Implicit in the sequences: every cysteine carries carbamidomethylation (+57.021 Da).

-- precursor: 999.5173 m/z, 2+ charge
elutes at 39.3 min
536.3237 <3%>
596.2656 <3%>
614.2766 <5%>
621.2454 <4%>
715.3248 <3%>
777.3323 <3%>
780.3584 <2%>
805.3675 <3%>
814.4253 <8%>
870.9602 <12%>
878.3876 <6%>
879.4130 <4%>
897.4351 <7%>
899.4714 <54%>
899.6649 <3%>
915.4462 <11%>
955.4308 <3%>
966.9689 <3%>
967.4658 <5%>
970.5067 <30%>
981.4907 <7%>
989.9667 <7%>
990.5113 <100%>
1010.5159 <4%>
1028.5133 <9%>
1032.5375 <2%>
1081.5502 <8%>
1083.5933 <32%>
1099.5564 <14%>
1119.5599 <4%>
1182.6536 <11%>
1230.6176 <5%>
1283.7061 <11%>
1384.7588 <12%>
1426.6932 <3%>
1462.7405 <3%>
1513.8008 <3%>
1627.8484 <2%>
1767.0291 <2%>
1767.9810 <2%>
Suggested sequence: EQLNETTVLAPHETIFR - 0.99
Theoretical neutral mass: 1997.0218 Da; Error: -0.9 ppm; Cleavages seen: 10 of 16; Order taken from the database: E1-Q2, P11-E13, T14-R17
Fragment ions:
ion	m/z
y4	536.3237
y7 +PHE	899.4714
y8 +A	970.5067
y9 +L	1083.5933
y10 +V	1182.6536
y11 +T	1283.7061
y12 +T	1384.7588
y13 +E	1513.8008
y14 +N	1627.8484
y14++	814.4253
y15++ +L	870.9602
b5	614.2766
b6 +T	715.3248
b8 +TV	915.4462
b9 +L	1028.5133
b10 +A	1099.5564
b13 +PHE	1462.7405
b5-H2O	596.2656
b8-H2O	897.4351
b9-H2O	1010.5159
b10-H2O	1081.5502
precursor-H2O++	990.5113

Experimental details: Sample details: run type: standard. Fragmentation used: HCD. These are synthetic peptides, not a digest.